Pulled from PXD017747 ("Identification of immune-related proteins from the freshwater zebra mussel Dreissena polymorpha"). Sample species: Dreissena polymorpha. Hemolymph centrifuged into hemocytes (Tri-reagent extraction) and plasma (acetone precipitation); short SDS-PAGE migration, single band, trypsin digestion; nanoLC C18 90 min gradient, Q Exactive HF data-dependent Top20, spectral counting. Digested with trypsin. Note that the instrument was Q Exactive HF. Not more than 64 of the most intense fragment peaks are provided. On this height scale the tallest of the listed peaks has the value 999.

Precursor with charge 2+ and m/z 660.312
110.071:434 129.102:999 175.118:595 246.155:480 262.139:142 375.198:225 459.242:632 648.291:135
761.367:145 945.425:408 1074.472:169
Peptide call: GETDRLGTDEAR
Confidence in the match: 0.99
Modified residues: none
Elemental formula: C51H86N18O23
Monoisotopic mass: 1318.6113 Da
Matched intensity: 61%
Bonds covered: 5 of 11
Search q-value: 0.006
Source protein: Arpin (DPMN_094803, A0A9D4R299)
Protein positions: 134-145
Residues whose order the peaks leave open: G1-D4, R5-L6, G7-D9
Fragment annotation: y1 at 175.118; y2 at 246.155; y3 at 375.198; y6 at 648.291; y8++ at 459.242; b9 at 945.425; b10 at 1074.472